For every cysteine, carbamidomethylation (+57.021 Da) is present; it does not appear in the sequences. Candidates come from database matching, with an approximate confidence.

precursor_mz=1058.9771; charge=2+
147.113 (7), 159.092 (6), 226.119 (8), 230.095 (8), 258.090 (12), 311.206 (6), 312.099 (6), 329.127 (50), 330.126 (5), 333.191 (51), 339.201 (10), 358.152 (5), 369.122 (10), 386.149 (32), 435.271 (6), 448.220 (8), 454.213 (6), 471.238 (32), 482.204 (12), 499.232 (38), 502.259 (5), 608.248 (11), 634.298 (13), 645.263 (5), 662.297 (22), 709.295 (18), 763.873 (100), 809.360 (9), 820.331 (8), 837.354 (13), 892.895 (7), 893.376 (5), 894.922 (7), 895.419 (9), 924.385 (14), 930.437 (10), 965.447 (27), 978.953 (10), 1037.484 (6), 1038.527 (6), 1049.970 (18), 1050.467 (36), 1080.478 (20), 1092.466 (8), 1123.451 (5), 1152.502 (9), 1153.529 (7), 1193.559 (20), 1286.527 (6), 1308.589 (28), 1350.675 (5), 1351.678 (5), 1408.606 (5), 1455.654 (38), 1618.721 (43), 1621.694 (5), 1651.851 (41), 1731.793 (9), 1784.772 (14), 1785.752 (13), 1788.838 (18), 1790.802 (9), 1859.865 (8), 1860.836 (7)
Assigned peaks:
- y1, 147.113
- y2, 333.191
- y3, 448.220
- y4, 608.248
- y5, 709.295
- y6, 837.354
- y7, 965.447
- y8, 1080.478
- y9, 1193.559
- y10, 1308.589
- y11, 1455.654
- y12, 1618.721
- y13, 1731.793
- y14, 1788.838
- y14^2+, 894.922
- y15, 1859.865
- y15^2+, 930.437
- y16^2+, 978.953
- b2, 258.090
- b3, 329.127
- b4, 386.149
- b5, 499.232
- b6, 662.297
- b7, 809.360
- b8, 924.385
- b9, 1037.484
- b10, 1152.502
- b15, 1784.772
- b15^2+, 892.895
- y6-17, 820.331
- a2, 230.095
- a4, 358.152
- a5, 471.238
- a6, 634.298
- parent-18^2+, 1049.970
- parent-17^2+, 1050.467
- PAG internal, 226.119
- PAGL internal, 339.201
- W immonium, 159.092
- y14^2+ isotope, 895.419
Top candidate: CPAGLYFDIDKQTCDWK
Confidence: near certain
Competing matches: none
Mods: only the fixed ones; Chemical formula: C94H137N23O29S2; Theoretical neutral mass: 2115.9394 Da; Mass error: +0.1 ppm; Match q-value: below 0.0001; Order taken from the database: none

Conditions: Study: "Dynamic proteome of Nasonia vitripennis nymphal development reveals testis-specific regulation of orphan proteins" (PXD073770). The sample was taken from Nasonia vitripennis. Protein digestion was performed with trypsin. Which instrument? Q Exactive HF.